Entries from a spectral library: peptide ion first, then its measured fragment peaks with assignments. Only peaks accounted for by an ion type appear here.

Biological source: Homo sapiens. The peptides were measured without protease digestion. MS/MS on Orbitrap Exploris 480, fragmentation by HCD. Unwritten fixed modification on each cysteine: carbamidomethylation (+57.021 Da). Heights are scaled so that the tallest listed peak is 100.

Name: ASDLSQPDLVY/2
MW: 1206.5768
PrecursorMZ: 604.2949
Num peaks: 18
131.082 8 a2+
136.076 77 imm Y
141.066 5 b2-H2O+
159.077 8 b2+
182.081 100 y1+
256.092 17 b3-H2O+
274.103 29 b3+
281.149 14 y2+
298.140 5 internal SDL-H2O
316.151 5 internal SDL
326.171 53 internal PDL
359.194 12 a4+
387.189 10 b4+
474.218 11 b5+
584.267 15 b6-H2O+
602.277 18 b6+
814.354 7 b8+
909.431 5 b9-H2O+
ID confidence: almost certain, 99%

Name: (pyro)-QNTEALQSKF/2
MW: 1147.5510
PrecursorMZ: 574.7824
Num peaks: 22
120.081 100 imm F
166.087 61 y1+
198.089 18 a2+
226.082 29 b2+
294.182 38 y2+
299.136 25 a3+
309.119 49 b3-H2O+
326.181 21 internal QSK-H2O
327.127 63 b3+
344.194 16 internal QSK
381.210 55 y3+
428.176 16 a4+
438.161 86 b4-H2O+
439.150 21 b4-NH3+
456.173 72 b4+
491.264 31 y4-H2O+
492.247 55 b9++
509.191 58 b5-H2O+
527.213 34 b5+
622.359 45 y5+
693.392 66 y6+
822.434 16 y7+
ID confidence: almost certain, 99%

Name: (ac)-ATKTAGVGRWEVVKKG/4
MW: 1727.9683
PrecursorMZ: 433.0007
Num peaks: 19
114.055 73 b1+
187.108 19 a2+
204.135 100 y2+
325.189 12 b3-H2O+
332.230 36 y3+
426.234 18 b4-H2O+
431.301 25 y4+
444.247 21 b4+
492.293 15 y8-H2O++
521.296 13 y9-NH3++
529.809 77 y9++
539.312 15 y15+++
570.337 11 y10-H2O++
572.305 15 b6+
579.345 16 y10++
600.313 20 b11++
607.856 42 y11++
643.372 28 y12++
693.897 66 y13++
ID confidence: almost certain, 98%

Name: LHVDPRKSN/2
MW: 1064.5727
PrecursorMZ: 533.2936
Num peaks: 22
110.071 16 imm H
209.140 6 internal HV-CO
223.155 15 a2+
237.135 6 internal HV
251.150 54 b2+
254.162 2 internal PR
350.219 10 b3+
352.162 10 internal HVD
382.255 2 internal PRK
465.246 12 b4+
468.239 8 y8-NH3++
469.285 1 internal PRKS
476.752 33 y8++
524.776 6 parent-NH3++
583.331 1 y5-H2O+
584.315 23 y5-NH3+
601.342 100 y5+
699.341 2 y6-NH3+
716.370 9 y6+
798.413 4 y7-NH3+
815.437 19 y7+
952.493 1 y8+
ID confidence: almost certain, 99%

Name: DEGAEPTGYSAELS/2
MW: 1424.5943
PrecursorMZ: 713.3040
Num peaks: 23
136.076 41 imm Y
201.124 10 y2-H2O+
217.082 45 a2+
219.134 80 y2+
245.077 72 b2+
256.130 13 internal PTG
258.109 22 internal EGA
288.120 30 internal SAE
302.099 100 b3+
345.141 12 a4+
373.135 49 b4+
419.193 27 internal PTGY
506.224 23 internal PTGYS
577.265 17 internal PTGYSA
902.349 15 b9-H2O+
906.426 12 y9-H2O+
920.369 30 b9+
924.421 18 y9+
989.383 21 b10-H2O+
1007.400 14 b10+
1060.420 22 b11-H2O+
1078.433 21 b11+
1207.471 22 b12+
ID confidence: almost certain, 99%

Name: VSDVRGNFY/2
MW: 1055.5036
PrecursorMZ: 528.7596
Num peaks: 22
120.081 59 imm F
136.076 43 imm Y
159.113 38 a2+
169.096 4 b2-H2O+
182.081 40 y1+
187.108 22 b2+
302.132 5 b3+
329.148 11 y2+
427.242 8 internal VRGN
557.299 5 b5+
639.286 4 y5-NH3+
656.315 8 y5+
700.378 8 a7+
711.339 5 b7-NH3+
728.368 34 b7+
755.384 58 y6+
847.445 30 a8+
853.387 7 y7-NH3+
870.412 60 y7+
875.437 19 b8+
940.413 12 y8-NH3+
957.444 100 y8+
ID confidence: almost certain, 99%